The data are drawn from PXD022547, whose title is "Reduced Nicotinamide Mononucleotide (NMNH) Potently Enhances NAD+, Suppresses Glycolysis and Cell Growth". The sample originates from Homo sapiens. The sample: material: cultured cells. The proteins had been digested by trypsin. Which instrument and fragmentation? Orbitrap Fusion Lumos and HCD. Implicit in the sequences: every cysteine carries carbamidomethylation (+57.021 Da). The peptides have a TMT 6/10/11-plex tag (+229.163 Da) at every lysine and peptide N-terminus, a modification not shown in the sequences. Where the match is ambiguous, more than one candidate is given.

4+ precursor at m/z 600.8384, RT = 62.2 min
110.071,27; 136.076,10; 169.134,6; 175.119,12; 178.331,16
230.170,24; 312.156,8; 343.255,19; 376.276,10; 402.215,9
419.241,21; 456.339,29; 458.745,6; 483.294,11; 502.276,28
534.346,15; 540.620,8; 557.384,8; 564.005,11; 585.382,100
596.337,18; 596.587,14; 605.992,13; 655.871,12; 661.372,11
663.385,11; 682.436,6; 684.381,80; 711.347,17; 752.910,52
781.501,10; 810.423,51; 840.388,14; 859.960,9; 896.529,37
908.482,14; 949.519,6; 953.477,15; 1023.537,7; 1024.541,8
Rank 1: LLEPVDHGKIEYEPFR
Match confidence: near certain, 99%
Chemical formula: C106[13C]8H176N24[15N]2O30; Monoisotopic mass: 2399.3255 Da; Mass error: -0.4 ppm; From protein: Probable ATP-dependent RNA helicase DDX46 (DDX46, Q7L014); Protein positions: 317-332; Order not shown by the fragments: Y12-E13, P14-F15
Fragment matches: 585.382 b3 | 684.381 y9^2 | 752.910 y10^2 | 810.423 y11^2 | 896.529 b6 | 456.339 b2 | 502.276 y10^3 | 110.071 imm H | 230.170 cleaved tag | 419.241 y3 | 343.255 b1 | 596.337 prec-18^4 | 711.347 y5 | 953.477 y7 | 596.587 prec-17^4 | 840.388 y6 | 908.482 y13^2 | 605.992 y13^3 | 655.871 y8^2 | 175.119 y1 | 661.372 b13^3 | 564.005 b11^3 | 483.294 b9^3 | 136.076 imm Y | 781.501 b5 | 859.960 y12^2 | 402.215 y3-17 | 540.620 y11^3 | 312.156 int(PVD) | 557.384 a3 | 682.436 b4